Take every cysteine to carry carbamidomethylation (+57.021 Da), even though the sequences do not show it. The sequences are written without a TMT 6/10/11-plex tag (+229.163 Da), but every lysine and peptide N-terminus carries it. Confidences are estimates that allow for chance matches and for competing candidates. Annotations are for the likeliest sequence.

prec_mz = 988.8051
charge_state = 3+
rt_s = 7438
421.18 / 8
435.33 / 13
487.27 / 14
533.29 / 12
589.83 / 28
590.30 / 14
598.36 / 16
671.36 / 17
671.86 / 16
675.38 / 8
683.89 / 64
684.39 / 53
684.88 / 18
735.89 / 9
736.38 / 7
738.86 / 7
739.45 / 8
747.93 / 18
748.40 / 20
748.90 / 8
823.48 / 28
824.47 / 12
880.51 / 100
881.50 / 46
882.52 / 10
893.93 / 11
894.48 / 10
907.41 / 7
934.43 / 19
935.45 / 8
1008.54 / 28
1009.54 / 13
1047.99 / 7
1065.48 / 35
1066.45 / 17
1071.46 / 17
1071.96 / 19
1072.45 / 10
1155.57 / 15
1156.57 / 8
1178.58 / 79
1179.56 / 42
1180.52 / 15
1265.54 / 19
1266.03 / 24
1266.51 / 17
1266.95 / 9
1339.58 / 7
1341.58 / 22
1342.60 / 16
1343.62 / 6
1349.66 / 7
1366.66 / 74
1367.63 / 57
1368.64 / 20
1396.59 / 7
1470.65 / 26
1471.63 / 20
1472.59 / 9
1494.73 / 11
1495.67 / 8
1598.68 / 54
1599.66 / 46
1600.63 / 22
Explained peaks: y3 (435.33) | b7^2 (533.29) | b8^2 (589.83) | y4 (598.36) | b9^2 (671.36) | y11^2 (683.89) | y12-18^2 (738.86) | y12^2 (747.93) | b5 (748.40) | y6 (823.48) | y6 isotope (824.47) | y7 (880.51) | y7 isotope (881.50) | y14^2 (893.93) | b6 (934.43) | b6 isotope (935.45) | y8 (1008.54) | y8 isotope (1009.54) | b7 (1065.48) | b7 isotope (1066.45) | b16^2 (1071.96) | y9 (1155.57) | y9 isotope (1156.57) | b8 (1178.58) | b8 isotope (1179.56) | b19^2 (1266.03) | b20^2 (1339.58) | b9 (1341.58) | b9 isotope (1342.60) | y11-17 (1349.66) | y11 (1366.66) | y11 isotope (1367.63) | b10 (1470.65) | b10 isotope (1471.63) | y12 (1494.73) | y12 isotope (1495.67) | b11 (1598.68) | b11 isotope (1599.66)
Putative IDs:
1. VDSGCWMLYEQPNFQGPQYFLR: 0.50
2. VDSGCWMIYEQPNFQGPQYFLR: 0.50
These differ only by I and L, which have the same mass.

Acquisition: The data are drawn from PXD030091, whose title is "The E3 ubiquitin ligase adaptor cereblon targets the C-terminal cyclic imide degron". Species listed for the study: Homo sapiens and Bos taurus. Experimental condition: material: eye lens; extract: tryptic peptides, high-pH reversed-phase fraction; fraction: 4. Protease used: trypsin. Instrument: Orbitrap Fusion Lumos; fragmentation: CID. Fragment tolerance: 0.5 m/z.